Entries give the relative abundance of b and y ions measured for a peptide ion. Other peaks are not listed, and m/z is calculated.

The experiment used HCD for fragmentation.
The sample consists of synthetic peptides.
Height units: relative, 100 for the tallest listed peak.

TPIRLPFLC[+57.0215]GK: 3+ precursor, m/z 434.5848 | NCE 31
147.113 9 y1
199.108 5 b2
204.134 16 y2
234.650 5 b4++
239.128 2 y4++
291.192 3 b5++
339.719 3 b6++
361.189 7 y6++
364.165 30 y3
468.293 6 b4
477.249 27 y4
495.781 23 y8++
552.323 89 y9++
581.377 7 b5
600.850 100 y10++
624.317 14 y5
721.370 12 y6
825.498 3 b7
834.454 3 y7

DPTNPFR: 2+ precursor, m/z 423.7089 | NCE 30
175.119 17 y1
213.087 16 b2
267.145 1 y4++
314.135 10 b3
322.187 7 y2
366.195 21 y6++
419.240 100 y3
428.178 2 b4
533.283 56 y4
634.331 71 y5
731.383 3 y6

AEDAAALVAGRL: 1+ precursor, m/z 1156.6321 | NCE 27
387.151 3 b4
529.225 7 b6
642.309 11 b7
741.378 12 b8
812.415 4 b9
841.525 100 y9
956.552 24 y10
1025.537 18 b11

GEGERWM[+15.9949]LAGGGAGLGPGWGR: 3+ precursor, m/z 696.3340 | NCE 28
175.119 3 y1
187.071 6 b2
232.140 13 y2
286.651 15 y5++
315.161 12 y6++
371.703 1 y7++
400.214 1 y8++
418.220 3 y3
431.679 7 b7++
464.243 1 y10++
475.241 6 y4
488.221 7 b8++
492.754 1 y11++
521.265 1 y12++
523.740 6 b9++
529.237 2 b5
552.251 4 b10++
556.783 2 y13++
572.294 44 y5
580.761 4 b11++
609.272 12 b12++
629.315 100 y6
644.791 8 b13++
673.301 17 b14++
715.316 3 b6
729.843 3 b15++
742.399 14 y7
758.354 4 b16++
799.421 53 y8
857.933 2 y17++
862.351 10 b7
870.458 7 y9
922.455 4 y18++
927.480 10 y10
950.965 7 y19++
975.435 9 b8
984.501 10 y11
1041.522 43 y12
1046.472 14 b9
1103.494 6 b10
1112.560 6 y13
1160.515 4 b11
1217.537 4 b12
1288.574 5 b13
1345.595 7 b14
1458.679 1 b15

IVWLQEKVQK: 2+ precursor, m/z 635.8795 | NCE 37
147.113 36 y1
213.160 75 b2
275.171 29 y2
374.240 38 y3
380.222 4 y6++
399.239 46 b3
436.764 15 y7++
502.335 52 y4
512.323 8 b4
529.803 25 y8++
579.338 5 y9++
631.377 51 y5
759.436 89 y6
769.424 4 b6
872.520 100 y7
897.519 1 b7
996.588 4 b8
1058.599 66 y8
1157.668 5 y9

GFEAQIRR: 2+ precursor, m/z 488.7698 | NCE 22
175.119 71 y1
205.097 33 b2
286.685 10 y4++
322.204 100 y5++
334.140 16 b3
386.725 22 y6++
802.421 80 b7

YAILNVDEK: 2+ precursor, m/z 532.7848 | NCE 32
147.113 66 y1
235.108 81 b2
276.155 20 y2
348.192 19 b3
391.182 18 y3
490.251 13 y4
604.294 53 y5
717.378 100 y6
830.462 86 y7
901.499 40 y8

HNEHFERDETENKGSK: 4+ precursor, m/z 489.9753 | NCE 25
147.113 11 y1
234.145 10 y2
252.109 13 b2
259.609 37 b4++
267.156 48 y5++
291.166 33 y3
331.677 3 y6++
333.143 7 b5++
355.821 9 b8+++
381.152 15 b3
382.201 23 y7++
398.836 19 b9+++
419.261 9 y4
432.518 15 b10+++
446.722 8 y8++
475.532 26 b11+++
475.715 5 b7++
480.564 30 y12+++
513.547 18 b12+++
518.211 24 b4
526.250 28 y13+++
533.228 8 b8++
533.304 21 y5
556.245 8 b13+++
569.264 20 y14+++
575.252 13 b14+++
582.286 3 y10++
597.750 33 b9++
604.263 36 b15+++
607.278 100 y15+++
646.807 36 y11++
648.274 13 b10++
662.347 13 y6
712.795 63 b11++
720.342 66 y12++
763.394 4 y7
769.816 11 b12++
788.871 6 y13++
794.322 4 b6